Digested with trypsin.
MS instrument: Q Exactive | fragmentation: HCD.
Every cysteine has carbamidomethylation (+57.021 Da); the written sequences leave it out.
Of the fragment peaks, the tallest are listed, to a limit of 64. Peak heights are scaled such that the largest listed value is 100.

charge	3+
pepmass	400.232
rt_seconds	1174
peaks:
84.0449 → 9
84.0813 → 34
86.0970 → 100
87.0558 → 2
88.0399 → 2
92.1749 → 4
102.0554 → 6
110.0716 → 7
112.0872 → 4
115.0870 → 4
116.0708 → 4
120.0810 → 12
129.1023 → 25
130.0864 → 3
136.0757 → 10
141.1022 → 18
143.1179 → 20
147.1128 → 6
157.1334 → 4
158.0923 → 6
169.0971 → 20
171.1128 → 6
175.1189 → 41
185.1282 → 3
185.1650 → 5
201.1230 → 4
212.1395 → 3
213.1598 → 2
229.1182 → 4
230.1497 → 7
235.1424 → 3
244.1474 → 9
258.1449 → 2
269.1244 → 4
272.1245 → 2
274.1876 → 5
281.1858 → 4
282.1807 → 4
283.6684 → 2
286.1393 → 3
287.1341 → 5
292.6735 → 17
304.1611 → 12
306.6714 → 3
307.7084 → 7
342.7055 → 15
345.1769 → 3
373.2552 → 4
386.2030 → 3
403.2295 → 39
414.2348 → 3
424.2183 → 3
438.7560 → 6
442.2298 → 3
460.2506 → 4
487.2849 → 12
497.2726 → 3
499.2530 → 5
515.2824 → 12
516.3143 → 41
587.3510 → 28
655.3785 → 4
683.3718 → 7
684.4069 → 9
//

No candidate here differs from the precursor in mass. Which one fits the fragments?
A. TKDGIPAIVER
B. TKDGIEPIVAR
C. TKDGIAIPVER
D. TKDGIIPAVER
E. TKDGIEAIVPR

Option A.

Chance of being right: 0.99
Annotation: 84.04 is imm(E-H2O) | 84.08 is imm(K-NH3) | 86.10 is imm(L/I) | 88.04 is imm(D) | 102.06 is imm(E) | 112.09 is imm(R-NH3) | 141.10 is internal PA-CO | 143.12 is internal GI-CO | 157.13 is internal AI-CO | 158.09 is y1-NH3 | 169.10 is internal PA | 171.11 is internal GI | 175.12 is y1 | 185.13 is internal AI | 185.17 is internal IV-CO | 201.12 is internal VE-CO | 212.14 is b2-H2O | 213.16 is internal IV | 229.12 is internal VE | 230.15 is b2 | 258.14 is b5^2 | 282.18 is internal IPA | 286.14 is internal DGI | 287.13 is y2-NH3 | 304.16 is y2 | 306.67 is b6^2 | 342.71 is y6^2 | 345.18 is b3 | 386.20 is y3-NH3 | 403.23 is y3 | 414.23 is internal KDGI | 487.28 is a5 | 497.27 is b5-H2O | 515.28 is b5 | 516.31 is y4 | 587.35 is y5 | 655.38 is a7 | 683.37 is b7 | 684.41 is y6